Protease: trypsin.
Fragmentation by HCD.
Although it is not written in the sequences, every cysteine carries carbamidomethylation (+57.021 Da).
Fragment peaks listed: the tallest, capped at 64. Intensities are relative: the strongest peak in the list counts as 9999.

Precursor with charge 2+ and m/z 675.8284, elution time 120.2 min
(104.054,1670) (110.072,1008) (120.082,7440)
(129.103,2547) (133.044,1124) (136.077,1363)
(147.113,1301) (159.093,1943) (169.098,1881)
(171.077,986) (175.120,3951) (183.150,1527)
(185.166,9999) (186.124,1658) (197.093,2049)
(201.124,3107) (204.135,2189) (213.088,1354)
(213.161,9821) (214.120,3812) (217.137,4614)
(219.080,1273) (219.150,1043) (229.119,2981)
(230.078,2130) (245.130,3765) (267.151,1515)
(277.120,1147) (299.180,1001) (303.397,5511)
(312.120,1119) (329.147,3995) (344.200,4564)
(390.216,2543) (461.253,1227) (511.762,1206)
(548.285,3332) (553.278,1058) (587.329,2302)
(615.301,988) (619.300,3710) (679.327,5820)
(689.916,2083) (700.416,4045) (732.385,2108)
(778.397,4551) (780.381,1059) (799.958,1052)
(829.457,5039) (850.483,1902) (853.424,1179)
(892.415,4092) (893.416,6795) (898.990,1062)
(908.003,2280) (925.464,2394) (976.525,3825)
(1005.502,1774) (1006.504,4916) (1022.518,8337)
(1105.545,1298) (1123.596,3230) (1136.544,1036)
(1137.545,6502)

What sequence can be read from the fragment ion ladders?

Precursor at m/z 675.8284 and 2+, hence neutral mass 1349.642 Da.

Series: y; read from: C-terminus; start: water plus a proton (19.018):
y1 147.113: +128.095 = K
y2 204.135: +57.022 = G
y3 390.216: +186.081 = W
y4 461.253: +71.037 = A
y5 548.285: +87.032 = S
y6 679.327: +131.042 = M
y7 778.397: +99.070 = V
y8 925.464: +147.067 = F
y9 1022.518: +97.054 = P
y10 1137.545: +115.027 = D
Whole peptide (MH+) minus the last y ion: 213.10 = tentatively G + R, or N + V, order unknown

b ions: N-terminus first, starting mass one proton (1.007):
b2 214.120: +213.113 = tentatively G + R, or N + V, order unknown
b3 329.147: +115.027 = D

Result: <gap 213.113>DPFVMSAWGK, incomplete where a mass is shown.

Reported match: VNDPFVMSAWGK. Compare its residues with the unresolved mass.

213.113 = VN (calculated 213.111)
Its calculated mass is 1349.644 Da, and the precursor gives 1349.642.

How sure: 99%
Fragment assignments: 147.113 [y1 +K], 204.135 [y2 +G], 390.216 [y3 +W], 461.253 [y4 +A], 548.285 [y5 +S], 679.327 [y6 +M], 778.397 [y7 +V], 925.464 [y8 +F], 1022.518 [y9 +P], 511.762 [y9^2], 1137.545 [y10 +D], 214.120 [b2 +VN], 329.147 [b3 +D], 129.103 [y1-H2O], 197.093 [b2-NH3], 312.120 [b3-NH3], 186.124 [a2], 344.200 [int PFV], 104.054 [M immonium], 120.082 [F immonium], 159.093 [W immonium]